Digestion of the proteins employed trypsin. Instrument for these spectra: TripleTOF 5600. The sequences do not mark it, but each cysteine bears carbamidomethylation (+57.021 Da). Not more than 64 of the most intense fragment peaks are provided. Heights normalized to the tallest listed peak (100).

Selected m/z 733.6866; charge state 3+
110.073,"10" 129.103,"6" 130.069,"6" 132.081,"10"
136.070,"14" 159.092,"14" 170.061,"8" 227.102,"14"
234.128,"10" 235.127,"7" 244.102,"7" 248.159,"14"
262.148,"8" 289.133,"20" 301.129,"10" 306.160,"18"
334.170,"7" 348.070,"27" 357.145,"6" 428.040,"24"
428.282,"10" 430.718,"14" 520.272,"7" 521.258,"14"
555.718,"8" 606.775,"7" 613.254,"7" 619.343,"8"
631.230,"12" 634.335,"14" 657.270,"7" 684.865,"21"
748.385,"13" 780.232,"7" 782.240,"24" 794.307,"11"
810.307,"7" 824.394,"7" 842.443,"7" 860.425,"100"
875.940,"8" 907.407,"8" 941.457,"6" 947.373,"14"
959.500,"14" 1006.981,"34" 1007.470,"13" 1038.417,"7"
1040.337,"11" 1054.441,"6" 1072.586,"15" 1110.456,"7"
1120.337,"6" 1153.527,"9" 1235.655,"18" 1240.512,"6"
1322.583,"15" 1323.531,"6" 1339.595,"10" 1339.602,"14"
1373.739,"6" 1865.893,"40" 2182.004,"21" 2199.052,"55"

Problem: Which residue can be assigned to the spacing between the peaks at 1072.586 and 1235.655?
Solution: They sit 163.069 apart, and that matches tyrosine (Y) (residue mass 163.063).

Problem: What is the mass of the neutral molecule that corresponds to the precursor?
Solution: It is 2198.038 Da, since (m/z − 1.00728) × 3 gives that value.

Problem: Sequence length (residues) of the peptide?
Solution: Length: 18 residues.

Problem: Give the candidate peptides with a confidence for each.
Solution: WFDTNYHYIVPELSGETK
Match probability: 99%

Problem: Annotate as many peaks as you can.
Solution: 110.073 -> Imm-H, 129.103 -> y1-H2O, 159.092 -> Imm-W, 227.102 -> internal PE, 248.159 -> y2, 301.129 -> internal YH, 306.160 -> a2, 430.718 -> y8++, 521.258 -> y5, 555.718 -> b8-NH3++, 634.335 -> y6, 810.307 -> b6-NH3, 860.425 -> y8, 875.940 -> y15++, 947.373 -> b7-NH3, 959.500 -> y9, 1006.981 -> y17++, 1072.586 -> y10, 1235.655 -> y11, 1322.583 -> b10-NH3, 1339.602 -> b10, 1865.893 -> y16

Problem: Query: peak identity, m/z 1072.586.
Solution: Peak m/z 1072.586 -> y10: the last 10 residues (IVPELSGETK), charge 1+.

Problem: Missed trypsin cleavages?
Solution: There are none.

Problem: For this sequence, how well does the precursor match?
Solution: From the calculated m/z, 733.6846, an error of +2.7 ppm follows.